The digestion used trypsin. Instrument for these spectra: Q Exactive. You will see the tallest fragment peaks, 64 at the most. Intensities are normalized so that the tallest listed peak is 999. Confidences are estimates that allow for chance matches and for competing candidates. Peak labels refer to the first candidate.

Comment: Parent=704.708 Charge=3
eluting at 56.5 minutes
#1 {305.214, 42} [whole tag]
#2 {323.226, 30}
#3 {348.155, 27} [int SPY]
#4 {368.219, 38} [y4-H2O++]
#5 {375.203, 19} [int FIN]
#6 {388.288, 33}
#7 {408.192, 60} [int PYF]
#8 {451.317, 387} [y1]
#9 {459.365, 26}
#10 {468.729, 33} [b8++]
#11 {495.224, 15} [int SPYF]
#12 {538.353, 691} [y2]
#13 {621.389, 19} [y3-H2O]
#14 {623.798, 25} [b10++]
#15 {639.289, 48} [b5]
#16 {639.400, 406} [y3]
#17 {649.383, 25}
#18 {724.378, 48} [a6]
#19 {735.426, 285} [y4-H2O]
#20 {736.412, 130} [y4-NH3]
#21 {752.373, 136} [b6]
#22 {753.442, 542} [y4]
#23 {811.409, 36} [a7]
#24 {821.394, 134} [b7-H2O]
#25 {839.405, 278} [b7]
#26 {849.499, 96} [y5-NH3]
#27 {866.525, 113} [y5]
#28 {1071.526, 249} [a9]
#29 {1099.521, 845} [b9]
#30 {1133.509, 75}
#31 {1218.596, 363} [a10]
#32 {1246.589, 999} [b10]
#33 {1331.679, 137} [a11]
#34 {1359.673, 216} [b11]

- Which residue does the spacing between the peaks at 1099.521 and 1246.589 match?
  Gap: 147.068 | Match: phenylalanine (F) | Residue mass: 147.068

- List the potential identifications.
  - FDRGYISPYFINTSK[+304.2071] (0.99)

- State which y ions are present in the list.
  y1, y2, y3, y4 and y5.

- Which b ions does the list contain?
  b5, b6, b7, b8, b9, b10 and b11.